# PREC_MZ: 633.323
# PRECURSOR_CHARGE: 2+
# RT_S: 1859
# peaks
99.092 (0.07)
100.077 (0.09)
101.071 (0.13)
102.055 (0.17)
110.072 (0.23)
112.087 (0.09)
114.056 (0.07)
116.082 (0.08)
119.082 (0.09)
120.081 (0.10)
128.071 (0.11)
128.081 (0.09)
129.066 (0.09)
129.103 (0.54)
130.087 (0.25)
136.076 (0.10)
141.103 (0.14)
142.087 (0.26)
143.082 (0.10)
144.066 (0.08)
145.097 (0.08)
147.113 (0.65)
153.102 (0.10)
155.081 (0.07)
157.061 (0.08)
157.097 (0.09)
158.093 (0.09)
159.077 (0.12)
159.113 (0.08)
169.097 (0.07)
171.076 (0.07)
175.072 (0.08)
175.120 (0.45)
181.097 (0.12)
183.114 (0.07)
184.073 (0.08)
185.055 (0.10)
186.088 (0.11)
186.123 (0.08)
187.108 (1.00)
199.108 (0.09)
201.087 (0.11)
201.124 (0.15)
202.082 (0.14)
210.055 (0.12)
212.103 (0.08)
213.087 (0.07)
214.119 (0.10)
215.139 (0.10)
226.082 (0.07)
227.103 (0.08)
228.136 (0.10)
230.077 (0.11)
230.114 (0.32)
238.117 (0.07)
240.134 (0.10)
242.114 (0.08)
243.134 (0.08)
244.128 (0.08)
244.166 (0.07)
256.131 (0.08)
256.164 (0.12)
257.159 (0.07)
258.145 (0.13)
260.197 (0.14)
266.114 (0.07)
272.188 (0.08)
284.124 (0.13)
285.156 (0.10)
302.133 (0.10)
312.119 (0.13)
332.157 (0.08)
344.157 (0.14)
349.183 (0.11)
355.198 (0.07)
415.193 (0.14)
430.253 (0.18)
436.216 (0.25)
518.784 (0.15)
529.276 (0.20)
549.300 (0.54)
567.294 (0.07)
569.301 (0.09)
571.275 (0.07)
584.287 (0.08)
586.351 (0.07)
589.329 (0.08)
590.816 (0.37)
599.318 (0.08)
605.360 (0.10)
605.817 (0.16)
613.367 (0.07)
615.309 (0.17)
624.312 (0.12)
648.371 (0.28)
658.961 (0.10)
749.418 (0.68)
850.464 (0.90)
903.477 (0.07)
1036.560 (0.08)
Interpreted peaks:
175.120,y1
349.183,y3
436.216,y4
549.300,y5
648.371,y6
749.418,y7
850.464,y8
1036.560,y9
518.784,y9^2
230.077,b2
158.093,y1-NH3
332.157,y3-NH3
567.294,y10-H2O^2
202.082,a2
624.312,precursor-H2O^2
112.087,imm R-NH3
Best match: NDK[Carboxymethyl]TTVLSSSR
P(correct): 75%
Observed mass: 1264.631 Da

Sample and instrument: Organisms in this study: Caenorhabditis elegans and Homo sapiens. The digest was prepared with trypsin. MS/MS on Q Exactive HF, fragmentation by HCD.